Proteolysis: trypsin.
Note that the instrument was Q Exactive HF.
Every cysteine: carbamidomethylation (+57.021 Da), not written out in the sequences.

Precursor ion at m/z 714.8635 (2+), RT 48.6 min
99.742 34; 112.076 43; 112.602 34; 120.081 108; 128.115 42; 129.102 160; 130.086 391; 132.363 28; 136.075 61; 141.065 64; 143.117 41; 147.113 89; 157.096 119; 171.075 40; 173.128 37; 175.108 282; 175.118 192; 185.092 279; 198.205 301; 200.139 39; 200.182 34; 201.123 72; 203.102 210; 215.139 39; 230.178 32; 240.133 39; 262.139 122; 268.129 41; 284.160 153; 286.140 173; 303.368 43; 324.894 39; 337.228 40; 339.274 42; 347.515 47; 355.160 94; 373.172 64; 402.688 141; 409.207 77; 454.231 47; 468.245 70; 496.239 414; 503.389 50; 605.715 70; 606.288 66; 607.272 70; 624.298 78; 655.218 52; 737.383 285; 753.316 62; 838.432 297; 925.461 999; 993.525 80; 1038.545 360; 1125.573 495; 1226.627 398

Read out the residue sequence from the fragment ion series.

A precursor at m/z 714.8635 with charge 2+ means a neutral mass of 1427.712 Da.

Starting from water plus a proton (19.018), the y series reads from the C-terminus:
y1 147.113: +128.095 = K
y2 262.139: +115.026 = D
y3 409.207: +147.068 = F
y4 496.239: +87.032 = S
y5 624.298: +128.059 = Q
y6 737.383: +113.085 = L/I
y7 838.432: +101.049 = T
y8 925.461: +87.029 = S
y9 1038.545: +113.084 = L/I
y10 1125.573: +87.028 = S
y11 1226.627: +101.054 = T
Spacing between the final y ion and MH+: 202.09 = perhaps A + M, or T + T (order unknown)

Together the steps give <gap 202.09>TSLSTLQSFDK, with each open stretch written as its mass. Mass does not tell L from I, so L stands for either.

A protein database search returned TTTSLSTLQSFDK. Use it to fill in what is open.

202.09 = TT (calculated 202.095)
Total: 1427.714 Da calculated, 1427.712 Da from the precursor.

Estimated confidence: very strong
Ions assigned: imm F at 120.081, y1-H2O at 129.102, y1-NH3 at 130.086, y1 at 147.113, int. SL-CO at 173.128, a2 at 175.108, b2-H2O at 185.092, int. SL at 201.123, b2 at 203.102, int. TL at 215.139, y2 at 262.139, b3-H2O at 286.140, b4-H2O at 373.172, y3 at 409.207, y8-H2O^2 at 454.231, y4 at 496.239, y5-H2O at 606.288, y5-NH3 at 607.272, y5 at 624.298, y6 at 737.383, y7 at 838.432, y8 at 925.461, y9 at 1038.545, y10 at 1125.573, y11 at 1226.627